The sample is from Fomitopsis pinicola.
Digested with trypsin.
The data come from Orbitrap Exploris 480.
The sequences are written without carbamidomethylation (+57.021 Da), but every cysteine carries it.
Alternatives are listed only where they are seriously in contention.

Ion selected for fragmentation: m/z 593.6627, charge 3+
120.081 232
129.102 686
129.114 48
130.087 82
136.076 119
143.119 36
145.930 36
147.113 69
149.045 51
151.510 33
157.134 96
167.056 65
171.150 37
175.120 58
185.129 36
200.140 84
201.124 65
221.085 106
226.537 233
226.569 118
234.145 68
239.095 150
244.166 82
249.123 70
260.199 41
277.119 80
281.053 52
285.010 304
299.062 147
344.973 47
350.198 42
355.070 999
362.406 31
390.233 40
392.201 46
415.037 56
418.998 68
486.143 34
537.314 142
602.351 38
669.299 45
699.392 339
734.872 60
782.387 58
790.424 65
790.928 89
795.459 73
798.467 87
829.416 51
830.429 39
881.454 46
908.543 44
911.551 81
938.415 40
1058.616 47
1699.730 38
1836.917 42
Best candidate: AKPEGTHFLVPWLQR
How sure: almost certain, 99%
Modified residues: none; Elemental formula: C84H127N23O20; Error: +2.0 ppm; Matched intensity: 20%; Bond coverage: 7 of 14; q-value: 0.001; Source protein: Prohibitin (FOMPIDRAFT_1021898, S8EGB5); Location: 46-60
Annotation: 175.120 y1 +R, 602.351 y4 +WLQ, 699.392 y5 +P, 350.198 y5^2+, 798.467 y6 +V, 911.551 y7 +L, 1058.616 y8 +F, 790.424 y13^2+, 200.140 b2 +AK, 120.081 imm. F, 129.114 imm. R, 790.928 y13^2+ M+1